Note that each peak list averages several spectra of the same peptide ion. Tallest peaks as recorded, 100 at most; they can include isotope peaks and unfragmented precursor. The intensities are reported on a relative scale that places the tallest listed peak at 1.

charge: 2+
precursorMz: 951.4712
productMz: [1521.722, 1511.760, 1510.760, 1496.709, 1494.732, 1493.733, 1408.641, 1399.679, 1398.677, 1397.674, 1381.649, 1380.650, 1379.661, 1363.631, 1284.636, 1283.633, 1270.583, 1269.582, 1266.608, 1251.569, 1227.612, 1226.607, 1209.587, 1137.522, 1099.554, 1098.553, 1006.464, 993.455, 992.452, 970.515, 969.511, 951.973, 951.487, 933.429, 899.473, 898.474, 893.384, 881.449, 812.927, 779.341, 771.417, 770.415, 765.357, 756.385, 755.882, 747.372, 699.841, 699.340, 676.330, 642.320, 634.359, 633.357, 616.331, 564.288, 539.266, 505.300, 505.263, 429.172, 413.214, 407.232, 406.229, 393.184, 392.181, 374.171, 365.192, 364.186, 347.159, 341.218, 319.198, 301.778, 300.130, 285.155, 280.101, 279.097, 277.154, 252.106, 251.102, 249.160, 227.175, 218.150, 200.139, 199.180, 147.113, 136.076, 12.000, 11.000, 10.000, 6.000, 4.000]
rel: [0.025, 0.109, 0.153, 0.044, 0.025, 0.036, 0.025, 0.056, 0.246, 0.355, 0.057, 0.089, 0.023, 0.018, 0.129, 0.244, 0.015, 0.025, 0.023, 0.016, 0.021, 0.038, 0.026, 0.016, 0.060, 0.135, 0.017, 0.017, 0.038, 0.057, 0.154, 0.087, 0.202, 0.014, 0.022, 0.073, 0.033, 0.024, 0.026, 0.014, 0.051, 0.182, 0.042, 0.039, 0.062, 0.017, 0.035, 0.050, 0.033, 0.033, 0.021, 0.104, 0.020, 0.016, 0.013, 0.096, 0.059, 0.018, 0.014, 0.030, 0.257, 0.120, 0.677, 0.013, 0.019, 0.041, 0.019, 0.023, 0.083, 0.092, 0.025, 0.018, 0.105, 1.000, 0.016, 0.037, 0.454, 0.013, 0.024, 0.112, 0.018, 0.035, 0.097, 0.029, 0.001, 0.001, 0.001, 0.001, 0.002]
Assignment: DYIINGQEAQHQVSTAK (0.99)
Modifications: none; Monoisotopic mass: 1900.9279 Da; Matched intensity: 77%; Bond coverage: 15 of 16; Protein match: Hexuronate transporter (exuT, P0AA78); Location: 200-216; Residues the ladder does not order: D1-Y2
Peaks accounted for: 136.076 (Y immonium), 147.113 (y1), 199.180 (internal II-28), 200.139 (y2-18), 218.150 (y2), 227.175 (internal II), 249.160 (internal YI-28), 251.102 (a2), 252.106 (a2 iso1), 277.154 (internal YI), 279.097 (b2), 280.101 (b2 iso1), 285.155 (internal ING), 300.130 (internal NGQ), 319.198 (y3), 341.218 (internal IIN), 364.186 (a3), 365.192 (internal HQV), 374.171 (b3-18), 392.181 (b3), 393.184 (b3 iso1), 406.229 (y4), 407.232 (y4 iso1), 413.214 (internal INGQ), 429.172 (internal NGQE), 505.263 (b4), 505.300 (y5), 616.331 (y6-17), 633.357 (y6), 634.359 (y6 iso1), 642.320 (y12^2), 676.330 (b6), 747.372 (y14-17^2), 755.882 (y14^2), 756.385 (y14^2 iso1), 770.415 (y7), 771.417 (y7 iso1), 881.449 (y8-17), 898.474 (y8), 899.473 (y8 iso1), 933.429 (b8), 969.511 (y9), 970.515 (y9 iso1), 1098.553 (y10), 1099.554 (y10 iso1), 1209.587 (y11-17), 1226.607 (y11), 1227.612 (y11 iso1), 1251.569 (b11-18), 1266.608 (y12-17), 1269.582 (b11), 1270.583 (b11 iso1), 1283.633 (y12), 1284.636 (y12 iso1), 1493.733 (y14-17), 1494.732 (y14-17 iso1), 1496.709 (b13), 1510.760 (y14), 1511.760 (y14 iso1)

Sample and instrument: organism=Escherichia coli. Precursor fragmentation: HCD.